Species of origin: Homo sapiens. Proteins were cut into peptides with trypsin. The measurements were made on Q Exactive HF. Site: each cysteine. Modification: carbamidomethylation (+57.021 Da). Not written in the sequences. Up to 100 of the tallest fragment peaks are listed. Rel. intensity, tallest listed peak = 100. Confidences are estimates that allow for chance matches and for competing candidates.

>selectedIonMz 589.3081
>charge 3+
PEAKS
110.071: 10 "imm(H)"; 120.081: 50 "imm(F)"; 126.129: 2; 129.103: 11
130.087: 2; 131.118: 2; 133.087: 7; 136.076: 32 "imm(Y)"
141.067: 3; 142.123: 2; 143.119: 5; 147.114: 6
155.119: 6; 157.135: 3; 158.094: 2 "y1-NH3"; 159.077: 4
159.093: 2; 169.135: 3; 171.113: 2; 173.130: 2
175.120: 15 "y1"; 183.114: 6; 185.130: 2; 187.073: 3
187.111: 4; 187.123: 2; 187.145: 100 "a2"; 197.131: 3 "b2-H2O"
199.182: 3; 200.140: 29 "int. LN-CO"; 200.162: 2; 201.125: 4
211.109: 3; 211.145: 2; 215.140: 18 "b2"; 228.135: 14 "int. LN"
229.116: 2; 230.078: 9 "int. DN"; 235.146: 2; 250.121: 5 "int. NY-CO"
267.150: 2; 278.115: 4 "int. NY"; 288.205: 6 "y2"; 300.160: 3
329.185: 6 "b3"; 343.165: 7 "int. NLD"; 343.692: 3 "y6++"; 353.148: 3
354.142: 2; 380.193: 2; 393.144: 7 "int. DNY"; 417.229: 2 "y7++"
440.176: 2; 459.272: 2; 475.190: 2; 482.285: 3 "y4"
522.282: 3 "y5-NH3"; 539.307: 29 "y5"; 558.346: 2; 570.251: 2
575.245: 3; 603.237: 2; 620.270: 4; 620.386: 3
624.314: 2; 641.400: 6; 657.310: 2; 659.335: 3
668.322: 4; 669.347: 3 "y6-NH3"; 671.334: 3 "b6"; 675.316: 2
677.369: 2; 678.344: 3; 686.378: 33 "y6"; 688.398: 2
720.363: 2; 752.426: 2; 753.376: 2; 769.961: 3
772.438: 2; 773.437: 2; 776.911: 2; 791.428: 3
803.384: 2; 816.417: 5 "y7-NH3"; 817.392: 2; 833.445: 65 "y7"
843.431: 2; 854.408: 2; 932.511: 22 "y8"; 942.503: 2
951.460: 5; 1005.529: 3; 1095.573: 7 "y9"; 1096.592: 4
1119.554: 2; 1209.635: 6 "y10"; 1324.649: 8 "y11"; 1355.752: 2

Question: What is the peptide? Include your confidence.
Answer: TLNLDNYVFFGGHIR
Estimated probability: 0.99

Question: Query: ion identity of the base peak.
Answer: For m/z 187.145, the assignment is a2: the first 2 residues (TL), charge 1+, minus CO.

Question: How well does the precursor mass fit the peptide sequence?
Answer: The m/z calculates to 589.3055, so the error is +4.4 ppm.